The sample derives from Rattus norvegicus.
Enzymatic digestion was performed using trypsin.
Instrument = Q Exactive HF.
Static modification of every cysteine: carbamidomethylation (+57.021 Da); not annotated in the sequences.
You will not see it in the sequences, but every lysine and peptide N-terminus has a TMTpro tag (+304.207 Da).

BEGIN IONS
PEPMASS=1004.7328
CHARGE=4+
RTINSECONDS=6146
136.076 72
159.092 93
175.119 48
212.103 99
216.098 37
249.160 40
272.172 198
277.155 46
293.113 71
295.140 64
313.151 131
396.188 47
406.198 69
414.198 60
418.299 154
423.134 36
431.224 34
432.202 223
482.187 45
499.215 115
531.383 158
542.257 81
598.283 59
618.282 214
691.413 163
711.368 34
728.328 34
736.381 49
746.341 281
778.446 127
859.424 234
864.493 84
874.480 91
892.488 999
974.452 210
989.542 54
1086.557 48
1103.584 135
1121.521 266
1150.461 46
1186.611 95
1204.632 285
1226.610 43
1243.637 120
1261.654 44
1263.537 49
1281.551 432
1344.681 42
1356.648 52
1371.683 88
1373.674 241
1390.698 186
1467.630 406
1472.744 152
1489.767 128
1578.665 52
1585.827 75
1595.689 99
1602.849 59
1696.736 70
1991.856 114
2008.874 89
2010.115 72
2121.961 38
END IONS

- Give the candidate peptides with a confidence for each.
  ILCSNPNTGEVLYELPTNTQWCFDIQWCPR
Estimated confidence: 0.99

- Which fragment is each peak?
    136.076 immonium Y
  159.092 immonium W
  175.119 y1
  212.103 internal NP
  216.098 internal NT
  249.160 internal LY-CO
  272.172 y2
  277.155 internal LY
  293.113 internal YE
  295.140 internal PNT-H2O
  313.151 internal PNT
  406.198 internal LYE
  414.198 internal PTNT
  418.299 b1
  423.134 internal CFD
  432.202 y3
  499.215 internal PNTGE
  531.383 b2
  542.257 internal PTNTQ
  598.283 internal PNTGEV
  618.282 y4
  691.413 b3
  746.341 y5
  778.446 b4
  859.424 y6
  864.493 a5
  874.480 b5-H2O
  892.488 b5
  974.452 y7
  989.542 b6
  1086.557 b7-NH3
  1103.584 b7
  1121.521 y8
  1186.611 b8-H2O
  1204.632 b8
  1243.637 b9-H2O
  1261.654 b9
  1263.537 y9-H2O
  1281.551 y9
  1373.674 b10-NH3
  1390.698 b10
  1467.630 y10
  1472.744 b11-NH3
  1489.767 b11
  1578.665 y11-NH3
  1585.827 b12-NH3
  1595.689 y11
  1602.849 b12
  1696.736 y12
  1991.856 y15-NH3
  2008.874 y15
  2121.961 y16

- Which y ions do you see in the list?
  y1, y2, y3, y4, y5, y6, y7, y8, y9, y10, y11, y12, y15 and y16.

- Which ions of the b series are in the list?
  b1, b2, b3, b4, b5, b6, b7, b8, b9, b10, b11 and b12.